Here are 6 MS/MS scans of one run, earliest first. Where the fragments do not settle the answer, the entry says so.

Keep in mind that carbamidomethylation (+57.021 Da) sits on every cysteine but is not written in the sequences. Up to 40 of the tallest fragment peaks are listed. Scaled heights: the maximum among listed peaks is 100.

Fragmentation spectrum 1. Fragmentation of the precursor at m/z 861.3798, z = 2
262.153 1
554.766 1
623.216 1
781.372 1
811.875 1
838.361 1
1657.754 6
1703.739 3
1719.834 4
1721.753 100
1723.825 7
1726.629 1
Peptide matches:
  HGSMSGSGAVIVM[Oxidation]DDSR (very low, 30%)
  HGSM[Oxidation]SGSGAVIVMDDSR (very low, 30%)
Neutral mass: 1720.745 Da
Explained peaks for the leading candidate:
* 262.153 = y2
* 1721.753 = precursor

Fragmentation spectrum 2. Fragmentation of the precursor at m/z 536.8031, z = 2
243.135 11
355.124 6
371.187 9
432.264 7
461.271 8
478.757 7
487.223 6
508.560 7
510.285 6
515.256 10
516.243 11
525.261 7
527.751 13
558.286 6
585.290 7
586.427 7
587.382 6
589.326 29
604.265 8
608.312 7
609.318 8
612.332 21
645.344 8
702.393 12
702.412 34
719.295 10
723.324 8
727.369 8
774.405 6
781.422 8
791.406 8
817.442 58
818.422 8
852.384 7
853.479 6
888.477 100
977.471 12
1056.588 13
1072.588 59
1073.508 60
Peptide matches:
  ALADLQSVQK (very high, 99%)
Theoretical neutral mass: 1071.5924 Da | Intensity explained: 50% | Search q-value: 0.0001 | Protein: Uncharacterized protein (Amuc_0793, B2UQ92) | Location: 122-131 | Organism: Akkermansia muciniphila | Neutral mass: 1071.592 Da
Explained peaks:
* 371.187 = b4
* 461.271 = y4
* 589.326 = y5
* 612.332 = b6
* 702.412 = y6
* 817.442 = y7
* 888.477 = y8
* 1072.588 = precursor

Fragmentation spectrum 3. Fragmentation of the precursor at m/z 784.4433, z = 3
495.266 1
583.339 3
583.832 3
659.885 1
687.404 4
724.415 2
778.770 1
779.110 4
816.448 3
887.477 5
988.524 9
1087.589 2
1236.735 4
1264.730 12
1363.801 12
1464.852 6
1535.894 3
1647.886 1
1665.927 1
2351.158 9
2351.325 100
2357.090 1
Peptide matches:
  KLTDRPIVAGNVVTAEGAADLIK (high, 90%)
Theoretical neutral mass: 2350.3220 Da | Intensity explained: 91% | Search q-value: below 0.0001 | Protein: Inosine-5'-monophosphate dehydrogenase (guaB, B2UQ38) | Location: 266-288 | Organism: Akkermansia muciniphila | Neutral mass: 2350.308 Da
Explained peaks:
* 583.339 = b11++
* 687.404 = y7
* 724.415 = b14-NH3++
* 778.770 = precursor-NH3+++
* 779.110 = precursor-NH3+++ M+1
* 816.448 = y8
* 887.477 = y9
* 988.524 = y10
* 1087.589 = y11
* 1236.735 = a12
* 1264.730 = b12
* 1363.801 = b13
* 1464.852 = b14
* 1535.894 = b15
* 1647.886 = b16-NH3
* 2351.325 = precursor

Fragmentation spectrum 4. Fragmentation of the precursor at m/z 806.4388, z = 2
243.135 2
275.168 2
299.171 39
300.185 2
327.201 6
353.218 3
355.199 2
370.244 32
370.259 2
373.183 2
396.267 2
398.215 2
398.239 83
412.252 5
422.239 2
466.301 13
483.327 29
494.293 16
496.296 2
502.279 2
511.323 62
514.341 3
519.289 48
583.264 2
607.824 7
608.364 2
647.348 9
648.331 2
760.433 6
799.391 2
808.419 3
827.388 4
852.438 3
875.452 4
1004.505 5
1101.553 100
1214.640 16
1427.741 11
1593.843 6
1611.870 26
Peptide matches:
  ALNVLPEDLQPFQK (very high, 99%)
Theoretical neutral mass: 1610.8668 Da | Intensity explained: 89% | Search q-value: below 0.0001 | Protein: Thioredoxin domain (Amuc_1841, B2UN47) | Location: 175-188 | Organism: Akkermansia muciniphila | Neutral mass: 1610.863 Da
Explained peaks:
* 275.168 = y2
* 299.171 = b3
* 327.201 = internal LNV
* 370.244 = a4
* 373.183 = internal QPF
* 398.239 = b4
* 422.239 = y3
* 483.327 = a5
* 494.293 = b5-NH3
* 511.323 = b5
* 519.289 = y4
* 607.824 = y10++
* 647.348 = y5
* 760.433 = y6
* 852.438 = b8
* 875.452 = y7
* 1004.505 = y8
* 1101.553 = y9
* 1214.640 = y10
* 1427.741 = y12
* 1611.870 = precursor

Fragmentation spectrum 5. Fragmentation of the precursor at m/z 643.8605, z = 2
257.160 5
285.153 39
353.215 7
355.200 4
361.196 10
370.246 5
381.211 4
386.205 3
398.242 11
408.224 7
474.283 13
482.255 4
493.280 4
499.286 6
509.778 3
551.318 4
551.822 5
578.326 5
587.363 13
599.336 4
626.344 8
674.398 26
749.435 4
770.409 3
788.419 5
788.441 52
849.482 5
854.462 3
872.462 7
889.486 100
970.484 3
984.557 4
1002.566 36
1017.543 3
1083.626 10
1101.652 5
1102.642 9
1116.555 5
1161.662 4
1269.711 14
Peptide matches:
  ANVLTNSLLWR (very high, 99%)
Theoretical neutral mass: 1285.7143 Da | Intensity explained: 80% | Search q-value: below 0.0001 | Protein: 3-isopropylmalate dehydrogenase (leuB, B2UQ84) | Location: 197-207 | Organism: Akkermansia muciniphila | Neutral mass: 1285.706 Da
Explained peaks:
* 257.160 = a3
* 285.153 = b3
* 361.196 = y2
* 370.246 = a4
* 381.211 = b4-NH3
* 386.205 = y6-NH3++
* 398.242 = b4
* 474.283 = y3
* 482.255 = b5-NH3
* 493.280 = y8-NH3++
* 499.286 = b5
* 551.318 = y9++
* 551.822 = y9++ M+1
* 587.363 = y4
* 599.336 = y10-H2O++
* 674.398 = y5
* 788.441 = y6
* 872.462 = y7-NH3
* 889.486 = y7
* 984.557 = y8-H2O
* 1002.566 = y8
* 1083.626 = y9-H2O
* 1101.652 = y9

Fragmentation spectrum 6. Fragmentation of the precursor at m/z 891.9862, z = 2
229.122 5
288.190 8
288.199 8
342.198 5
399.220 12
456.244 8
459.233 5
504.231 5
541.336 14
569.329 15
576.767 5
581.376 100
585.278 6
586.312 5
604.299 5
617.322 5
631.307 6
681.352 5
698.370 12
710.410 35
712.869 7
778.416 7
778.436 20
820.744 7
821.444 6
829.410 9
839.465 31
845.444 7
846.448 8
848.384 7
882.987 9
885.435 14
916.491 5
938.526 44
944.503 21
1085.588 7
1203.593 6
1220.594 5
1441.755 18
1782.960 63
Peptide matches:
  DLIGGLEFVEEPPVLR (very high, 99%)
Theoretical neutral mass: 1781.9564 Da | Intensity explained: 72% | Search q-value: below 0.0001 | Protein: Tryptophanase (Amuc_1995, B2UP35) | Location: 444-459 | Organism: Akkermansia muciniphila | Neutral mass: 1781.958 Da
Explained peaks:
* 229.122 = b2
* 288.199 = y2
* 342.198 = b3
* 399.220 = b4
* 456.244 = b5
* 569.329 = b6
* 581.376 = y5
* 698.370 = b7
* 710.410 = y6
* 712.869 = y13-NH3++
* 821.444 = y7-H2O
* 839.465 = y7
* 845.444 = b8
* 882.987 = precursor-H2O++
* 938.526 = y8
* 944.503 = b9
* 1085.588 = y9
* 1441.755 = y13
* 1782.960 = precursor

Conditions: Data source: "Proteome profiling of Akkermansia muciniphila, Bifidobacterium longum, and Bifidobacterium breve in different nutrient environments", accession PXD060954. The sample material stems from Akkermansia muciniphila ATCC BAA-835. Sample conditions: strain: ATCC BAA-835; treatment: monoculture; medium: BHI base medium; material: cell pellet; time: 24 h. Digestion: trypsin. The mass spectrometer was timsTOF Pro.